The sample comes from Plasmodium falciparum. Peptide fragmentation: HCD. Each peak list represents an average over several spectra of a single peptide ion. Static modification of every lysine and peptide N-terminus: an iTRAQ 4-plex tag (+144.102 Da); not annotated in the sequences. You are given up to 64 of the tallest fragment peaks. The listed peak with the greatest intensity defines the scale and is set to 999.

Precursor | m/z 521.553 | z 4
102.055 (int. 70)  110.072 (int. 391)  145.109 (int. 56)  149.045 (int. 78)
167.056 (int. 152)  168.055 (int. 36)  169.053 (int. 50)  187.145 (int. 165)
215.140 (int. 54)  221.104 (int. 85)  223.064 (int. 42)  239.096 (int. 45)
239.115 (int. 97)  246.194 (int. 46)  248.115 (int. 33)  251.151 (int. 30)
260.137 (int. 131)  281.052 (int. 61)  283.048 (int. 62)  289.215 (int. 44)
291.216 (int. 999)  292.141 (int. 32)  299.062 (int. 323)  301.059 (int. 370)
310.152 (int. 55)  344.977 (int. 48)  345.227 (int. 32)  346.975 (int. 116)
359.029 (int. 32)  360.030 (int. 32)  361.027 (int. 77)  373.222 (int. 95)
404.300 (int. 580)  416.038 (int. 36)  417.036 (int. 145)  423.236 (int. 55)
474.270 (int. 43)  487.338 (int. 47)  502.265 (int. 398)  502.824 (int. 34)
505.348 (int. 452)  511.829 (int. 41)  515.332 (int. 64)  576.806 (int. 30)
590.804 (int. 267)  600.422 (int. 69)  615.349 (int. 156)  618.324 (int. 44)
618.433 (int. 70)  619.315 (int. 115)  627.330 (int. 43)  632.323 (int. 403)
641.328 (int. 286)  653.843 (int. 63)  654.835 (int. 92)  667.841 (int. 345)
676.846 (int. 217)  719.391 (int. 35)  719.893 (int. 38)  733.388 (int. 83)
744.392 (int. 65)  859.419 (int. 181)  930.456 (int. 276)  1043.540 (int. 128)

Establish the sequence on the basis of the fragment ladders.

The precursor has m/z 521.553 and charge 4+, which gives a neutral mass of 2082.183 Da.

y ions in order from the C-terminus, measured from water plus a proton (19.018):
y1 291.216: +272.198 = K(+144.10)
y2 404.300: +113.084 = L/I
y3 505.348: +101.048 = T
y4 618.433: +113.085 = L/I
Beyond the last y ion, up to the whole peptide (MH+): 1464.76 = an unassigned stretch

The b series is read from the N-terminus and starts from a proton (1.007):
b1 260.137: +259.130 = D with the terminal +144.10
b2 373.222: +113.085 = L/I
b3 502.265: +129.043 = E
b4 615.349: +113.084 = L/I
b5 744.392: +129.043 = E
b6 859.419: +115.027 = D
b7 930.456: +71.037 = A
b8 1043.540: +113.084 = L/I

Between the cleavages of b 1043.540 and y 618.433, by the precursor mass: 422.22 = an unassigned stretch

These steps get as far as DLELEDAL[422.22]LTLK, leaving the gaps open. Leu and Ile weigh the same, so both are written L.

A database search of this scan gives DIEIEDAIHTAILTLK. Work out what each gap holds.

- HTAI: calculated 422.228, observed 422.22
Its calculated mass is 2082.182 Da, and the precursor gives 2082.183.

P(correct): 0.99
Explained peaks:
291.216	y1
404.300	y2
505.348	y3
632.323	b10-H2O++
502.265	b3
110.072	H immonium
667.841	b11-H2O++
641.328	b10++
930.456	b7
590.804	b9++
676.846	b11++
859.419	b6
187.145	internal LT-CO
615.349	b4
260.137	b1
1043.540	b8
239.115	internal HT
373.222	b2
221.104	internal HT-H2O
733.388	b12++
618.433	y4
102.055	E immonium
600.422	y4-H2O
744.392	b5
145.109	cleaved tag
423.236	internal AIHT
310.152	internal HTA
215.140	internal LT
487.338	y3-H2O
474.270	a3
511.829	y8-H2O++
345.227	a2
292.141	internal HTA-H2O
251.151	internal IH